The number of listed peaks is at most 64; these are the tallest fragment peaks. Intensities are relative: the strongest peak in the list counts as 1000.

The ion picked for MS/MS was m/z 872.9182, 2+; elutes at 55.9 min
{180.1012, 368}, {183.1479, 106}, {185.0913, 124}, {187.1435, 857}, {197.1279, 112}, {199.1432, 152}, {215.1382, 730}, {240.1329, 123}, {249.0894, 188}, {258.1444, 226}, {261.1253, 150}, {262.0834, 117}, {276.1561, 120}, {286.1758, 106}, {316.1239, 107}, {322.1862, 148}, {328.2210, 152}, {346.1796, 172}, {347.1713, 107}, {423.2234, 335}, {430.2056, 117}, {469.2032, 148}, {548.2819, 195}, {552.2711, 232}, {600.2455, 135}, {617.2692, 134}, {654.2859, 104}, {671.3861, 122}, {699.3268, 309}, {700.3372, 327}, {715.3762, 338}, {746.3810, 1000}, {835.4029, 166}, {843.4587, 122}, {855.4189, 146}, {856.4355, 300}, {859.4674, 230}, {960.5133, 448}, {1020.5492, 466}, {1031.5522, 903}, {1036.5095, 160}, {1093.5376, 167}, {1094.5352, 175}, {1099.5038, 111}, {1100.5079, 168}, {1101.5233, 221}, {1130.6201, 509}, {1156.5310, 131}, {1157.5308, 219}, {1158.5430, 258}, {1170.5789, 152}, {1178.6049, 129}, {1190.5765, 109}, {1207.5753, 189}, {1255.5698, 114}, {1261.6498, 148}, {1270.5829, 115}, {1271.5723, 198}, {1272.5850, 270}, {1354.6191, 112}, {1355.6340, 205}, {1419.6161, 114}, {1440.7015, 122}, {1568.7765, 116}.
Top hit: TIIM[+15.9949]NGPM[+15.9949]GVFEFEK, probability 0.99
PTMs: oxidation on M4 and oxidation on M8; Calculated monoisotopic mass: 1743.8212 Da; Share of listed intensity explained: 24%; From protein: Phosphoglycerate kinase (PGK1, Q9M7P7); Residues: 356-370; Species: Phaeodactylum tricornutum; Precursor neutral mass: 1743.822 Da
Labelled peaks: {"187.14": "a2", "197.13": "b2-H2O", "215.14": "b2", "258.14": "y2-H2O", "276.16": "y2", "328.22": "b3", "423.22": "y3", "552.27": "y4", "699.33": "y5", "855.42": "y7", "1099.50": "y9", "1156.53": "y10", "1270.58": "y11"}

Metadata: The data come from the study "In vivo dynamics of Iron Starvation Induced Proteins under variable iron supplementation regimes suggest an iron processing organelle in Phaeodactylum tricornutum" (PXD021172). Taxonomy: Phaeodactylum tricornutum. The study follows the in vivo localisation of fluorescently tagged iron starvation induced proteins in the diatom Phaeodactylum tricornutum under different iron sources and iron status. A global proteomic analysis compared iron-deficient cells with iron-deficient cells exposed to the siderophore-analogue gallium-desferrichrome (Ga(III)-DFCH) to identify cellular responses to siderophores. Sample details: material: cells. Enzyme: trypsin. Acquisition was done on Q Exactive Plus.